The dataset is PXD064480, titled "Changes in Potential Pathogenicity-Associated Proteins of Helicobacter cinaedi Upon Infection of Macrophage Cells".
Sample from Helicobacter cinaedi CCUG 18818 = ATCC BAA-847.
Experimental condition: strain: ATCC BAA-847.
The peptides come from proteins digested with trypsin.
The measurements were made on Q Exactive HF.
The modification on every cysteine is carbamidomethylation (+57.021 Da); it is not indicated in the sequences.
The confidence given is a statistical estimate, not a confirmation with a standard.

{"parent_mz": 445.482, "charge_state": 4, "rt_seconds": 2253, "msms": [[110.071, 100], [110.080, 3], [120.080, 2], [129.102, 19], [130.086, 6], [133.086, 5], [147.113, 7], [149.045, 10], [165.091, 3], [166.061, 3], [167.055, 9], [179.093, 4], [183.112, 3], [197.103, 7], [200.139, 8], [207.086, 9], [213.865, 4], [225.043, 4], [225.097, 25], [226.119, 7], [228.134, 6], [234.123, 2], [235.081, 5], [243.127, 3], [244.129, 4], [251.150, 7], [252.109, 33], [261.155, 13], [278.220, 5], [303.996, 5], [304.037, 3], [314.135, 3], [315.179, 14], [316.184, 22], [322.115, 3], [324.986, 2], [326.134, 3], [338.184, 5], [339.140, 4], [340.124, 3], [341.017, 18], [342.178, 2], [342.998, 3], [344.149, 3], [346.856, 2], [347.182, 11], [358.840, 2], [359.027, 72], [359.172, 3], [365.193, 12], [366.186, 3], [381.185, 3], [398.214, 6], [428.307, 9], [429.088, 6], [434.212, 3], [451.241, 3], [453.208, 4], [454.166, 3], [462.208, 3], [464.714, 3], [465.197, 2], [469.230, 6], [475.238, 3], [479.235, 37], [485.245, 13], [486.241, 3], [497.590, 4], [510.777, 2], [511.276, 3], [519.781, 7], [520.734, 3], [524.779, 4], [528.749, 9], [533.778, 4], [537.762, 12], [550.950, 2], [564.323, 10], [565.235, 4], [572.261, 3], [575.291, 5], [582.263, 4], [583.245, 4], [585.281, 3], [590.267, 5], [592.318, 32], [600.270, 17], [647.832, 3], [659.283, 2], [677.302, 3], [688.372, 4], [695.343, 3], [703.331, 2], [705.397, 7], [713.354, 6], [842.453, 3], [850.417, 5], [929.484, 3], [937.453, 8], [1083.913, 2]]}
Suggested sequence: HNLNLIHSHIN[Deamidated]SHNK
Confidence: firm
Also possible: none close
Mods: deamidation on N11
Monoisotopic mass: 1777.8972 Da
Organism: Helicobacter cinaedi
Measured neutral mass: 1777.899 Da
Fragment ions:
110.071: H immonium
129.102: y1-18
130.086: y1-17
147.113: y1
197.103: int. HS-28
200.139: int. NL-28
207.086: int. HS-18
225.097: int. HS
228.134: int. NL
234.123: y4-18^2
235.081: b2-17
243.127: y4^2
244.129: y2-17
251.150: int. IH
252.109: b2
261.155: y2
322.115: int. N[Deamidated]SH-18
338.184: int. IHS
339.140: int. SHN
340.124: int. N[Deamidated]SH
342.178: int. NLN
347.182: b3-18
358.840: y9^3
359.172: y9^3 isotope
365.193: b3
381.185: y3-17
398.214: y3
451.241: a4
453.208: int. SHIN[Deamidated]
454.166: int. N[Deamidated]SHN
462.208: b4-17
469.230: y8^2
475.238: int. IHSH
479.235: b4
485.245: y4
524.779: b9-18^2
528.749: y9-18^2
533.778: b9^2
537.762: y9^2
564.323: a5
575.291: b5-17
582.263: y5-18
583.245: y5-17
592.318: b5
600.270: y5
647.832: b11^2
688.372: b6-17
695.343: y6-18
705.397: b6
713.354: y6
842.453: b7
850.417: y7
929.484: b8
937.453: y8